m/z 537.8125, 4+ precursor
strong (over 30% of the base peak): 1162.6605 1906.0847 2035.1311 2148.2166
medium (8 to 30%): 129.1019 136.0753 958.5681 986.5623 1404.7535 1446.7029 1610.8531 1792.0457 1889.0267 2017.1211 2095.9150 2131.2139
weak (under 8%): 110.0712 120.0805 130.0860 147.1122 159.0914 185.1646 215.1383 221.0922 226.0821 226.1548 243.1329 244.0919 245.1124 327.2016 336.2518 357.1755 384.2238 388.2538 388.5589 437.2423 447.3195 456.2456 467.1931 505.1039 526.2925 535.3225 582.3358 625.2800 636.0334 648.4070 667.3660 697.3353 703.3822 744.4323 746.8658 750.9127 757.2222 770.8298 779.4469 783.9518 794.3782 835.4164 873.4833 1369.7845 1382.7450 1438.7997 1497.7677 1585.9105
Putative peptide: LENPKKYIPGTKMIFAGLK
ID confidence: 50%
Other candidates: LENPKKYIPGTKMIFAGIK 50%
These differ only by I and L, which have the same mass.
Annotation, taking the likeliest candidate: 120.08 Imm-F, 129.10 y(1)-H2O, 130.09 y(1)-NH3, 136.08 Imm-Y, 147.11 y(1), 215.14 a(2), 226.08 int(EN-H2O), 226.15 int(PK), 243.13 b(2), 244.09 int(EN), 357.18 b(3), 384.22 int(PGTK), 388.25 y(4), 437.24 b(7)++, 535.32 y(5), 636.03 y(17)+++, 648.41 y(6), 750.91 b(13)++, 779.45 y(7), 783.95 y(14)++, 873.48 b(7), 958.57 a(8), 986.56 b(8), 1162.66 y(11), 1369.78 b(12), 1438.80 y(13), 1792.05 y(16), 1889.03 b(17), 1906.08 y(17), 2017.12 y(18)-H2O, 2035.13 y(18), 2148.22 precursor

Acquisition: Organism of origin: Bos taurus. No protease was used to prepare these peptides.